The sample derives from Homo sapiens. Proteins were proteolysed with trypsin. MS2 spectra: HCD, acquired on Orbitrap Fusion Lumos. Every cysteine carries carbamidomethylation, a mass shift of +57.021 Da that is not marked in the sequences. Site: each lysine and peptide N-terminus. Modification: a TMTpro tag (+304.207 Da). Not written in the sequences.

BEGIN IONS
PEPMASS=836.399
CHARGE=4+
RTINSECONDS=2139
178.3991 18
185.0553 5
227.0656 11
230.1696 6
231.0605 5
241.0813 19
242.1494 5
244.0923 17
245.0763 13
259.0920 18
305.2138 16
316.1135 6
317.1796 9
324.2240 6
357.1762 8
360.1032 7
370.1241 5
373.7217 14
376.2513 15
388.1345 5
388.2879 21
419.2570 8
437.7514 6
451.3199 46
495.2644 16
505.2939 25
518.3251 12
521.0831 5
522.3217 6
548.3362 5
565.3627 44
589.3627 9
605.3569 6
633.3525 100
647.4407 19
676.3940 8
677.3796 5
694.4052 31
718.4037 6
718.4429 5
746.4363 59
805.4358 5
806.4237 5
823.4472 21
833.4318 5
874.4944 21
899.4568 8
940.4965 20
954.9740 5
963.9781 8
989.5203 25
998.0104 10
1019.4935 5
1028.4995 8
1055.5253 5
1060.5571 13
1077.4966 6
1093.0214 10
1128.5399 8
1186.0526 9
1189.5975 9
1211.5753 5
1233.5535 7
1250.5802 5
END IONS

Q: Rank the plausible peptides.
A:
1. AEQLQDAEEEKDDS(ph)NEEENK	secure

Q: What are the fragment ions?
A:
m/z 633.3525: b3
m/z 746.4363: b4
m/z 451.3199: y1
m/z 565.3627: y2
m/z 694.4052: y3
m/z 989.5203: b6
m/z 505.2939: b2
m/z 823.4472: y4
m/z 874.4944: b5
m/z 940.4965: b11^2
m/z 241.0813: internal-EE-H2O
m/z 259.0920: internal-EE
m/z 244.0923: internal-QD
m/z 305.2138: tag ion
m/z 376.2513: b1
m/z 1060.5571: b7
m/z 998.0104: b12^2
m/z 1093.0214: y13-H3PO4^2
m/z 1189.5975: b8
m/z 1186.0526: y15-H3PO4^2
m/z 899.4568: y10-H3PO4^2
m/z 676.3940: y3-H2O
m/z 1028.4995: y12-H3PO4^2
m/z 963.9781: y11-H3PO4^2
m/z 357.1762: internal-LQD
m/z 1128.5399: y14-H3PO4^2
m/z 1077.4966: y12^2
m/z 605.3569: a3
m/z 316.1135: internal-DAE
m/z 231.0605: internal-DD
m/z 548.3362: y2-NH3
m/z 388.1345: internal-EEE
m/z 1055.5253: b13^2
m/z 242.1494: internal-QL
m/z 806.4237: y4-NH3
m/z 677.3796: y3-NH3
m/z 1250.5802: y8-H3PO4
m/z 370.1241: internal-EEE-H2O
m/z 718.4429: a4
m/z 1211.5753: b16-H3PO4^2
m/z 805.4358: y4-H2O

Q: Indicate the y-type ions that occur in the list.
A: y1, y2, y3, y4 and y12.

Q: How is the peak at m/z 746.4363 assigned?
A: The peak at m/z 746.4363 is b4: the first 4 residues (AEQL), charge 1+.